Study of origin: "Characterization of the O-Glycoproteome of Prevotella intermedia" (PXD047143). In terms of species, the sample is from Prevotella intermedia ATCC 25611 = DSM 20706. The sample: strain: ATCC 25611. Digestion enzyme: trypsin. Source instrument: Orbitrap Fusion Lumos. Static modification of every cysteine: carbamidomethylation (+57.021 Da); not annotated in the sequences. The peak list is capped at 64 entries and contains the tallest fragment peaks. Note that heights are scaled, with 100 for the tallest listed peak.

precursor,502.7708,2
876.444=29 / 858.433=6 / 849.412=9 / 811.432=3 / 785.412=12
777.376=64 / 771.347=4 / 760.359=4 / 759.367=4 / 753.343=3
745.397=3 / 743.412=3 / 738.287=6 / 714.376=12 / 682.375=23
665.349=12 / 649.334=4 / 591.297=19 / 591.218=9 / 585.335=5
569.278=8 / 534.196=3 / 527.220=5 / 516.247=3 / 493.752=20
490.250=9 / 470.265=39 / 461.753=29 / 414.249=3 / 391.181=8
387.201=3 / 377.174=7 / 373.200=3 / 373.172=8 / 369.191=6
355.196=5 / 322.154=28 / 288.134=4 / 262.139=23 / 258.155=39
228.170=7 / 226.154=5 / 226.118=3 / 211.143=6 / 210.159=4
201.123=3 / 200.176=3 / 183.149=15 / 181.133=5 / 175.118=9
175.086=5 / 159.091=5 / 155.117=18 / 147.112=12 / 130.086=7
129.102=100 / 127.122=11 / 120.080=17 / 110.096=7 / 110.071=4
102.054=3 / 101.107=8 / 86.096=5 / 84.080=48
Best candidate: KVWTVEDK
Confidence: 90%
Elemental formula: C46H73N11O14
Mass error: -6.8 ppm
Intensity explained: 49%
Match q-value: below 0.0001
Observed mass: 1003.527 Da
Residues the ladder does not order: none
Annotated peaks:
K-NH3 immonium 84.080
a1+ 101.107
E immonium 102.054
y1-H2O+ 129.102
y1-NH3+ 130.086
y1+ 147.112
W immonium 159.091
a2+ 200.176
b2-H2O+ 210.159
b2-NH3+ 211.143
b2+ 228.170
y2+ 262.139
internal VWT-H2O 369.191
y3-H2O+ 373.172
internal VWT 387.201
y3+ 391.181
b3+ 414.249
y4+ 490.250
internal WTVE 516.247
y5+ 591.297
b6+ 743.412
y6-H2O+ 759.367
y6+ 777.376
b7+ 858.433
y7+ 876.444